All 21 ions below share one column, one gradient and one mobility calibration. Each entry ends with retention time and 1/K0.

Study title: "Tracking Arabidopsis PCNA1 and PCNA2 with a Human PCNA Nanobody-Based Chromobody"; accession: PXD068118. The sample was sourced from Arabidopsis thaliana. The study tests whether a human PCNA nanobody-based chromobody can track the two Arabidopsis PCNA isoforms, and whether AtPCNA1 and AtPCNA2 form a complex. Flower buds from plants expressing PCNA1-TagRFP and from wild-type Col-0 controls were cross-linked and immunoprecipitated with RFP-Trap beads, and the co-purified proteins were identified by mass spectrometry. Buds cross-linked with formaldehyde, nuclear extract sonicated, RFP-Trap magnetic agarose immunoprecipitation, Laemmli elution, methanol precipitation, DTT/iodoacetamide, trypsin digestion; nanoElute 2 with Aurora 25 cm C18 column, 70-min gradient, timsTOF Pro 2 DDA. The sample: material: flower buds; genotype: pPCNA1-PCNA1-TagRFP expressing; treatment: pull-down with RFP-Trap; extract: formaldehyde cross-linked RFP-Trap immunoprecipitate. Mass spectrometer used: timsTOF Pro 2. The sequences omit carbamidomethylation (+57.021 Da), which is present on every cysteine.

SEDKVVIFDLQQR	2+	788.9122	47.0	1.018
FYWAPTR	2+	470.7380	37.2	0.808
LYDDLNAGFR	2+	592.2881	38.7	0.879
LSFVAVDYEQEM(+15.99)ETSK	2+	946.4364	47.1	1.107
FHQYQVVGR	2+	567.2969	16.1	0.888
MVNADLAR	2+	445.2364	18.0	0.815
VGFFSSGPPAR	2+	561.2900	38.3	0.826
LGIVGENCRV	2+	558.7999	31.1	0.862
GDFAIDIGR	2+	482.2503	42.2	0.814
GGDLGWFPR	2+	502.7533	49.7	0.819
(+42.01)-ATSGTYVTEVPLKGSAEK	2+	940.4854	38.7	1.180
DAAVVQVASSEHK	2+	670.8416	16.0	0.972
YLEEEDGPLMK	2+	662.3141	32.8	0.934
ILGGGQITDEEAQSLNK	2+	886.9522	33.8	1.086
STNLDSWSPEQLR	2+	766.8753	45.7	0.990
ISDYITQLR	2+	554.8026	37.8	0.889
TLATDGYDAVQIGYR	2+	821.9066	44.2	1.033
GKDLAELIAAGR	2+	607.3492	41.7	0.904
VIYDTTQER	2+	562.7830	14.9	0.861
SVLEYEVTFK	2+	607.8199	49.4	0.914
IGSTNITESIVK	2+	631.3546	36.3	0.919